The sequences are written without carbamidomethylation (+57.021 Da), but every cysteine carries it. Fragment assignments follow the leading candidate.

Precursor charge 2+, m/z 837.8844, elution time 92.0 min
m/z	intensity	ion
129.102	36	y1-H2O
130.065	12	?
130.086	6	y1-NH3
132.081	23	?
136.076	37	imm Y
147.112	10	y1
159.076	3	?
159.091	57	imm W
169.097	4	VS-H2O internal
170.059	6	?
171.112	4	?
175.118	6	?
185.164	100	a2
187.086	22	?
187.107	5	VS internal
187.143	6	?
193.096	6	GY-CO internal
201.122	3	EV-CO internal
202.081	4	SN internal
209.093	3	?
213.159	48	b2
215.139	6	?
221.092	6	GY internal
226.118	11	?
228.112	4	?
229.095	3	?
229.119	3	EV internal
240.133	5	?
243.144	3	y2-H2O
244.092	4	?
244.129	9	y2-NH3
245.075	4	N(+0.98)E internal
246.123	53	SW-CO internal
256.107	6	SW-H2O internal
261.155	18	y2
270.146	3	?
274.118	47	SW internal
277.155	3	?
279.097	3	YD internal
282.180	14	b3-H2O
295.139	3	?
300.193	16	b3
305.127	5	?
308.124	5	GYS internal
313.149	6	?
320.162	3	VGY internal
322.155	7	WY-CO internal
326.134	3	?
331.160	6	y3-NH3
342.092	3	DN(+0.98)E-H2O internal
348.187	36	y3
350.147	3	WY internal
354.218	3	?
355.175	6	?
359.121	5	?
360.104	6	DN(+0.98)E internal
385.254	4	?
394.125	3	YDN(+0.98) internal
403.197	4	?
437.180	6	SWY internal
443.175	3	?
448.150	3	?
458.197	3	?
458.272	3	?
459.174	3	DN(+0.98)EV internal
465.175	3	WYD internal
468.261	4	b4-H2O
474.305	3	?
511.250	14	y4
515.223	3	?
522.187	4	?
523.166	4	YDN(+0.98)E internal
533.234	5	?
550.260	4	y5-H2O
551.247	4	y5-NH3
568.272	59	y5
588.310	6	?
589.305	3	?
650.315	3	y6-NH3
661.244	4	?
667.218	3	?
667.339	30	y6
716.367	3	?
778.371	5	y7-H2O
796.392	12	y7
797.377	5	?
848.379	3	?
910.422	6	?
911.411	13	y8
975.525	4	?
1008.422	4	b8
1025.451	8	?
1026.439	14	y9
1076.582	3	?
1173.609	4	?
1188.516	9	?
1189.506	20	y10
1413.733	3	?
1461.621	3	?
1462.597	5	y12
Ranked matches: {"LVSWYDN(+0.98)EVGYSNK": 0.99}
PTMs: deamidation on N7
Precursor error: -1.8 ppm
Share of listed intensity explained: 75%
Backbone bonds with an ion: 12 of 13
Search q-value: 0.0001
Source protein: Glyceraldehyde-3-phosphate dehydrogenase (gapA, B4EXT7)
Protein positions: 308-321
Precursor neutral mass: 1673.754 Da

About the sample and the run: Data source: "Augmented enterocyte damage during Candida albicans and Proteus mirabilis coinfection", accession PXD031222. Species in the dataset: Candida albicans and Proteus mirabilis HI4320. The digesting enzyme was trypsin. The measurements were made on Q Exactive HF.